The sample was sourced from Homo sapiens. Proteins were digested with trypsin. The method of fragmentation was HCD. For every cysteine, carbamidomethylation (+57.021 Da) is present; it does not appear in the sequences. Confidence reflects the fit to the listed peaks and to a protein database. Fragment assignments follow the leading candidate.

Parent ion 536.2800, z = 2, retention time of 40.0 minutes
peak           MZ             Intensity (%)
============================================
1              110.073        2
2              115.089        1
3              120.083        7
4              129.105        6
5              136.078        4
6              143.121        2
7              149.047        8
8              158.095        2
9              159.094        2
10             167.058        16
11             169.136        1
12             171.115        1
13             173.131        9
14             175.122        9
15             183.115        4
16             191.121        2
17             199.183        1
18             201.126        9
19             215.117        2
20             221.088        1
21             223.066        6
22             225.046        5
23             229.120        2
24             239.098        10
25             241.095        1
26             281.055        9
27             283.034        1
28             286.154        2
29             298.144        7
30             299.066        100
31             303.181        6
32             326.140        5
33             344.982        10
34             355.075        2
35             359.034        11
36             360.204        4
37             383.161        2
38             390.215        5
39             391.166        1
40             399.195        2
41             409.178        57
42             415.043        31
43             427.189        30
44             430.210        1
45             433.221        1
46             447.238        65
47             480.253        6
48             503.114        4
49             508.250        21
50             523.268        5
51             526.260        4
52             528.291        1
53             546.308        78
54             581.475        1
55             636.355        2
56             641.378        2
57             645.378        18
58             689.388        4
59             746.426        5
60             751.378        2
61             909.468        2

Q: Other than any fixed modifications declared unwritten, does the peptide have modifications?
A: Yes, the peptide is modified: cyclisation to pyroglutamate on the N-terminus.

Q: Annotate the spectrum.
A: 158.095 -> y1-NH3 | 173.131 -> int VT-CO | 175.122 -> y1 | 183.115 -> int VT-H2O | 201.126 -> int VT | 215.117 -> y2-NH3 | 286.154 -> y3-NH3 | 298.144 -> a3 | 303.181 -> y3 | 326.140 -> b3 | 390.215 -> y4 | 399.195 -> a4 | 409.178 -> b4-H2O | 427.189 -> b4 | 430.210 -> y5-NH3 | 447.238 -> y5 | 508.250 -> b5-H2O | 526.260 -> b5 | 546.308 -> y6 | 645.378 -> y7 | 746.426 -> y8 | 751.378 -> b8-H2O

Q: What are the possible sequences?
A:
1) [-17.0265]-QDVTVVGSAGR (secure)